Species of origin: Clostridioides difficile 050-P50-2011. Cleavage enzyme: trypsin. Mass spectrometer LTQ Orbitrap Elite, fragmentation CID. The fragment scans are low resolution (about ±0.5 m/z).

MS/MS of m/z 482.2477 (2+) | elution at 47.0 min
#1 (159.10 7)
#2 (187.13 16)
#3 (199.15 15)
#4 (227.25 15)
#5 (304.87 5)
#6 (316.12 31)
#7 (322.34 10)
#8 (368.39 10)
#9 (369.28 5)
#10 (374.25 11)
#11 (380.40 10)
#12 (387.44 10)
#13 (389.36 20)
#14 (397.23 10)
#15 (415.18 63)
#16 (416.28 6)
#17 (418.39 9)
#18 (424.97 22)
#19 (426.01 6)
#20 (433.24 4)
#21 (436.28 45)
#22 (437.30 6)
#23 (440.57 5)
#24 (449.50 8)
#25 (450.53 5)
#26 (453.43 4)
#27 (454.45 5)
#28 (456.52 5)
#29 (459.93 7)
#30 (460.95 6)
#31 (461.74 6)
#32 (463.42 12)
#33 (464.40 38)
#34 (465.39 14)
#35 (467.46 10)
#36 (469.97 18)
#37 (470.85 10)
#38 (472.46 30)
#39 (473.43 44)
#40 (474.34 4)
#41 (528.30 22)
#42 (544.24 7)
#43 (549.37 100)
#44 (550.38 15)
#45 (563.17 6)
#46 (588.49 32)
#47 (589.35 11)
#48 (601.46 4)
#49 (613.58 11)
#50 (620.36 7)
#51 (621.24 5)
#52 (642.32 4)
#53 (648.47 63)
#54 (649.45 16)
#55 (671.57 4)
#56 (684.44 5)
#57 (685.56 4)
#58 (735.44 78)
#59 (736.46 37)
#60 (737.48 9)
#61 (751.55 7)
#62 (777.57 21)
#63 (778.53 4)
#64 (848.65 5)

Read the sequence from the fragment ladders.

In neutral form, the 2+ precursor at m/z 482.2477 has a mass of 962.481 Da.

y series, read from the C-terminus, beginning at water plus a proton (19.018):
y2 322.34: +303.32 = maybe F + R, or M(+15.99) + R; order not shown
y3 436.28: +113.94 = N
y4 549.37: +113.09 = L/I
y5 648.47: +99.10 = V
y6 777.57: +129.10 = E
y7 848.65: +71.08 = A
Taking the last y ion from MH+ leaves 114.84 = D

b ladder from the N-terminus, baseline proton = 1.007:
b? 187.13: +186.12 = maybe W, or A + D, or E + G, or S + V; order not shown
b? 316.12: +128.99 = E
b? 415.18: +99.06 = V
b? 528.30: +113.12 = L/I
b? 642.32: +114.02 = N
Step from the final b ion to the whole peptide (MH+ - H2O): 303.16 = maybe F + R, or M(+15.99) + R; order not shown

The steps fix DAEVLN<303.32>, where a mass stands for residues that they leave open. Mass does not tell L from I, so L stands for either.

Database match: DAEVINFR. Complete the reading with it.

303.32 Da is FR, whose residues add up to 303.170.
The whole peptide comes to 962.482 Da, against 962.481 measured.

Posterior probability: 99%
Explained peaks:
a2: 159.10
b2: 187.13
b3: 316.12
y2: 322.34
y6-18^2: 380.40
y6^2: 389.36
b4-18: 397.23
b4: 415.18
b4+i: 416.28
y7^2: 424.97
y3: 436.28
y3+i: 437.30
p-18^2: 473.43
b5: 528.30
y4: 549.37
y4+i: 550.38
b6: 642.32
y5: 648.47
y5+i: 649.45
y6: 777.57
y6+i: 778.53
y7: 848.65